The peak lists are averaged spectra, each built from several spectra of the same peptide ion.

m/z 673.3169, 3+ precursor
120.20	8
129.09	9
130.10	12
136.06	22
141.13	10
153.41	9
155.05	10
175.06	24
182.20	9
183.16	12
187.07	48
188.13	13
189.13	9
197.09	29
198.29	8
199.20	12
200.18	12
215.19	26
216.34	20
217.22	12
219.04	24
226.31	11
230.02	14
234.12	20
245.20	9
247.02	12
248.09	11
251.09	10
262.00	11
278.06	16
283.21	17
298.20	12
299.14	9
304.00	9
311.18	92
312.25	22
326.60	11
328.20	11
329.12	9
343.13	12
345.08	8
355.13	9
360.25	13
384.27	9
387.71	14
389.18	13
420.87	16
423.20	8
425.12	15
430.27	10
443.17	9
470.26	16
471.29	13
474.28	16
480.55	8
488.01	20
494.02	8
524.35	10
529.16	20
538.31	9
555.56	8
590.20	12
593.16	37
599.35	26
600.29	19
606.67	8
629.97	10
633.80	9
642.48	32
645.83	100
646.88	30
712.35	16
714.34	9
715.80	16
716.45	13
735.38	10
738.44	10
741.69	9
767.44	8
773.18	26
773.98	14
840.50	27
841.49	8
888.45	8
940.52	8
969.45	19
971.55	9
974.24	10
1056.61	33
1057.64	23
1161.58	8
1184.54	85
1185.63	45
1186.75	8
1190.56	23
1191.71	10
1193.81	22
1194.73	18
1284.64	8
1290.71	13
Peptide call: Q(pyro)AQYNFVGASEQLESAHR [99%]
Modified residues: cyclisation to pyroglutamate on Q1
Monoisotopic mass: 2016.9290 Da
Explained intensity: 37%
Bonds covered: 13 of 17
Protein match: Outer membrane protein TolC (tolC, P02930)
Identified fragments: imm F at 120.20 | imm Y at 136.06 | y1 at 175.06 | b2 at 183.16 | a3 at 283.21 | b3 at 311.18 | y2 at 312.25 | y7^2 at 420.87 | y4 at 470.26 | b4 at 474.28 | y11^2 at 593.16 | y5 at 599.35 | y12^2 at 642.48 | y6 at 712.35 | b6 at 735.38 | y14^2 at 773.18 | y7 at 840.50 | y7 13C at 841.49 | y8 at 969.45 | y9 at 1056.61 | y9 13C at 1057.64 | y11 at 1184.54 | y11 13C at 1185.63

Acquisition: Organism of origin: Escherichia coli. Fragmentation: HCD. MS2 resolution: low (0.5 m/z tolerance).